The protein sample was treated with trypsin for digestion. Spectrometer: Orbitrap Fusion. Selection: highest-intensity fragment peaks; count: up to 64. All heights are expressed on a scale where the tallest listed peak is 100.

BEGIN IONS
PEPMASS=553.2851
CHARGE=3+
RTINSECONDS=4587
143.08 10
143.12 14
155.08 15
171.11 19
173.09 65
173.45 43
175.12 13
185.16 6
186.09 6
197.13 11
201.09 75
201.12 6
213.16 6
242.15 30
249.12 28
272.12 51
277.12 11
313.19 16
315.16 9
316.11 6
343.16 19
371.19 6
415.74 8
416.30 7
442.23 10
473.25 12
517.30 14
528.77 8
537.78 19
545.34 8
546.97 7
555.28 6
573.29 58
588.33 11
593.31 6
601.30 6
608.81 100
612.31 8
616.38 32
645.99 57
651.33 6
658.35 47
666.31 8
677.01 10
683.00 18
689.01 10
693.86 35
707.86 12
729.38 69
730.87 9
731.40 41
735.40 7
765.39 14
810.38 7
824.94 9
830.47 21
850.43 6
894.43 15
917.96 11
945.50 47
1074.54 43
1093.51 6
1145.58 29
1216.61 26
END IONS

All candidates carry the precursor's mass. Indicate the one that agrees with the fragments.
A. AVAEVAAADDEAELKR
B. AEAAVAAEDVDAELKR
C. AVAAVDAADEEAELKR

AEAAVAAEDVDAELKR, labeled B.

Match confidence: very strong
Explained peaks: 175.12 y1, 416.30 y3, 545.34 y4, 616.38 y5, 731.40 y6, 830.47 y7, 415.74 y7^2, 945.50 y8, 473.25 y8^2, 1074.54 y9, 537.78 y9^2, 1145.58 y10, 573.29 y10^2, 1216.61 y11, 608.81 y11^2, 658.35 y12^2, 693.86 y13^2, 729.38 y14^2, 201.09 b2, 272.12 b3, 343.16 b4, 442.23 b5, 528.77 y9-H2O^2, 173.09 a2, 315.16 a4, 143.08 internal AA, 143.12 internal AV-CO, 171.11 internal AV, 242.15 internal AAV, 313.19 internal AAVA, 316.11 internal AED, 371.19 internal EAAV
Likely interfering peptide: FETGEGLEKKNEDFAAEVAK (4+, m/z 553.78): 277.12 b2, 517.30 y5, 588.33 y6, 735.40 y7, 850.43 y8